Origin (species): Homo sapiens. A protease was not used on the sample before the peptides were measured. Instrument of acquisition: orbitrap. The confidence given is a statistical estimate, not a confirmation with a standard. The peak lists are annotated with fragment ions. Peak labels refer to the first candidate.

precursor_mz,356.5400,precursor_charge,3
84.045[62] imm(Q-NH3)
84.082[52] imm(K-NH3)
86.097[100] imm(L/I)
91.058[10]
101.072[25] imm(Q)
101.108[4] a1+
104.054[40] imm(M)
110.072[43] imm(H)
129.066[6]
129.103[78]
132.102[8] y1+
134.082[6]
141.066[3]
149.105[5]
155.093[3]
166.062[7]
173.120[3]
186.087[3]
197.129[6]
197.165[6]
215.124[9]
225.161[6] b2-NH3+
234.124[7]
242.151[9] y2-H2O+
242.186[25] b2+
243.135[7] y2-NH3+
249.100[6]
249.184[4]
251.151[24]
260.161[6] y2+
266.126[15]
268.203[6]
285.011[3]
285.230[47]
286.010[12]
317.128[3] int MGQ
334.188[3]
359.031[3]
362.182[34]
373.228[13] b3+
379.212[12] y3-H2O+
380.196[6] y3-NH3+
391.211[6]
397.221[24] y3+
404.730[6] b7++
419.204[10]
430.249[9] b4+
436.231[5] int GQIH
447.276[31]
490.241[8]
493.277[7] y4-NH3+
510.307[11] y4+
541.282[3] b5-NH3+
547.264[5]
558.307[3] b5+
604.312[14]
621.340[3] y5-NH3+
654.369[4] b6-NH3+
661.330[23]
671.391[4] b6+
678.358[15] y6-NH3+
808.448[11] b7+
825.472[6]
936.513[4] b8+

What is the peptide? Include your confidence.
KLMGQIHQL, probability 0.99

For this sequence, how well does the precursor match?
By calculation the m/z is 356.5392, which means an error of +2.3 ppm.

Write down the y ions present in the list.
y1, y2, y3 and y4.